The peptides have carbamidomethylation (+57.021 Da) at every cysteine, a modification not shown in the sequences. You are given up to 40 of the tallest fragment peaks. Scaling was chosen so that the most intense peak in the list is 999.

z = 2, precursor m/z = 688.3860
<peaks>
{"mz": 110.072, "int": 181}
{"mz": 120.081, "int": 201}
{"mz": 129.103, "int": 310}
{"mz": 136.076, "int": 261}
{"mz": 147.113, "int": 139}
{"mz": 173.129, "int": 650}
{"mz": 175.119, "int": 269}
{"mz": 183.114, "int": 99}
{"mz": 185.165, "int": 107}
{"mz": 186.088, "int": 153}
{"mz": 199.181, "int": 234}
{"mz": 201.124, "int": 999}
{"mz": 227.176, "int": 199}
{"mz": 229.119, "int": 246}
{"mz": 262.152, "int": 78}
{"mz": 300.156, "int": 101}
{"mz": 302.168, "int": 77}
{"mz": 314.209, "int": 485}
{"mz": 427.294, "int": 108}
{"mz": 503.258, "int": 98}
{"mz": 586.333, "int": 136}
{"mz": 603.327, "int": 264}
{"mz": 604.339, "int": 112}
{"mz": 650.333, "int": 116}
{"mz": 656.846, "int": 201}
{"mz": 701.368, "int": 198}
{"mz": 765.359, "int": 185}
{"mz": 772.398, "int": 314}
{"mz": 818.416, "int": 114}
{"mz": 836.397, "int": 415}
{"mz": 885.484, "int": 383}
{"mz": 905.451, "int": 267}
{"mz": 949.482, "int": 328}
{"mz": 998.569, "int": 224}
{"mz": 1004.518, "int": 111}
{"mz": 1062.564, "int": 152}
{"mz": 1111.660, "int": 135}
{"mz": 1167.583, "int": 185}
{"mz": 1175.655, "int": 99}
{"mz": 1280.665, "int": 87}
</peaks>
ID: TVLLLADQM[Oxidation]ISR
Certainty: very strong, 99%
Also possible: none
Chemical formula: C59H106N16O19S
Bond coverage: 8 of 11
Assignments:
<peaks>
{"mz": 110.072, "int": 181} unknown
{"mz": 120.081, "int": 201} unknown
{"mz": 129.103, "int": 310} unknown
{"mz": 136.076, "int": 261} unknown
{"mz": 147.113, "int": 139} unknown
{"mz": 173.129, "int": 650} a2+
{"mz": 175.119, "int": 269} y1+
{"mz": 183.114, "int": 99} b2-H2O+
{"mz": 185.165, "int": 107} unknown
{"mz": 186.088, "int": 153} unknown
{"mz": 199.181, "int": 234} int LL-CO
{"mz": 201.124, "int": 999} b2+
{"mz": 227.176, "int": 199} int LL
{"mz": 229.119, "int": 246} unknown
{"mz": 262.152, "int": 78} y2+
{"mz": 300.156, "int": 101} int LAD
{"mz": 302.168, "int": 77} unknown
{"mz": 314.209, "int": 485} b3+
{"mz": 427.294, "int": 108} b4+
{"mz": 503.258, "int": 98} unknown
{"mz": 586.333, "int": 136} y5-CH4SO+
{"mz": 603.327, "int": 264} unknown
{"mz": 604.339, "int": 112} unknown
{"mz": 650.333, "int": 116} y5+
{"mz": 656.846, "int": 201} unknown
{"mz": 701.368, "int": 198} unknown
{"mz": 765.359, "int": 185} y6+
{"mz": 772.398, "int": 314} y7-CH4SO+
{"mz": 818.416, "int": 114} unknown
{"mz": 836.397, "int": 415} y7+
{"mz": 885.484, "int": 383} y8-CH4SO+
{"mz": 905.451, "int": 267} unknown
{"mz": 949.482, "int": 328} y8+
{"mz": 998.569, "int": 224} y9-CH4SO+
{"mz": 1004.518, "int": 111} unknown
{"mz": 1062.564, "int": 152} y9+
{"mz": 1111.660, "int": 135} unknown
{"mz": 1167.583, "int": 185} unknown
{"mz": 1175.655, "int": 99} y10+
{"mz": 1280.665, "int": 87} unknown
</peaks>

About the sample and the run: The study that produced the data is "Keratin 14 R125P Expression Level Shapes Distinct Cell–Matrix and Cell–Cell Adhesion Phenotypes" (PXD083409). The sample was sourced from Homo sapiens. Experimental condition: material: integrin adhesion complexes from keratinocytes; time: 72 h culture; extract: DTBP-crosslinked integrin adhesion complex isolation, in-gel trypsin digestion. Proteins were proteolysed with trypsin. Instrument of acquisition: Q Exactive HF.